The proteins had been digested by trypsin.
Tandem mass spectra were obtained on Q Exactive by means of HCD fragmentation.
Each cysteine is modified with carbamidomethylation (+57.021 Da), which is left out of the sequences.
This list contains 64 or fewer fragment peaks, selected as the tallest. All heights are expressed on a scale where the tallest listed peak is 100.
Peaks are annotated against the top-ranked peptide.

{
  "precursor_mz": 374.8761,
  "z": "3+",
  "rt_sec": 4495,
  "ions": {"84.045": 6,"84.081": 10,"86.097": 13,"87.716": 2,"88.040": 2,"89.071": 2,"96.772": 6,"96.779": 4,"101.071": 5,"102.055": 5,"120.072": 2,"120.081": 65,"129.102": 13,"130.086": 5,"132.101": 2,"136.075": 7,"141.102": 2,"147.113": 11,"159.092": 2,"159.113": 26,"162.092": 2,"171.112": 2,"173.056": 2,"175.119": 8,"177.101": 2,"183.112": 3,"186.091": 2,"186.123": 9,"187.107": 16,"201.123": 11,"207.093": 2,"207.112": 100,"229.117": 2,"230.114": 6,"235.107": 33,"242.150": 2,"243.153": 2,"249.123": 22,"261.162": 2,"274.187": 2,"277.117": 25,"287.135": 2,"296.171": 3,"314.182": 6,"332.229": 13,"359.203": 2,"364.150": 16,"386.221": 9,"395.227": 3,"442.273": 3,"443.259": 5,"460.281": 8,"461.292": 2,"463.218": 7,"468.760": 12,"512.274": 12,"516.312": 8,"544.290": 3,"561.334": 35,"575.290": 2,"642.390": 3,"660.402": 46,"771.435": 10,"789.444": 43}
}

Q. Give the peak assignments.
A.
- internal-SF-CO, 207.11
- imm F, 120.08
- y6+, 660.40
- y7+, 789.44
- y5+, 561.33
- internal-SF, 235.11
- a2+, 159.11
- internal-FE, 277.12
- internal-FE-CO, 249.12
- internal-SFE, 364.15
- b2+, 187.11
- y1-H2O+, 129.10
- y3+, 332.23
- y9++, 512.27
- y8++, 468.76
- y1+, 147.11
- internal-VT, 201.12
- imm K-NH3, 84.08
- y7-H2O+, 771.44
- y7-H2O++, 386.22
- internal-GK, 186.12
- b4+, 463.22
- internal-TQ, 230.11
- imm E-H2O, 84.05
- internal-QGK, 314.18
- y4-NH3+, 443.26
- imm Q, 101.07
- y1-NH3+, 130.09
- imm E, 102.06
- y6-H2O+, 642.39
- y7++, 395.23
- internal-VT-H2O, 183.11
- y4-H2O+, 442.27
- internal-TQG, 287.14
- internal-EV, 229.12

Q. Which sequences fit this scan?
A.
1) VSFEVTQGKK | 0.99

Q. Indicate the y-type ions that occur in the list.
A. y1, y3, y5, y6, y7, y8 and y9.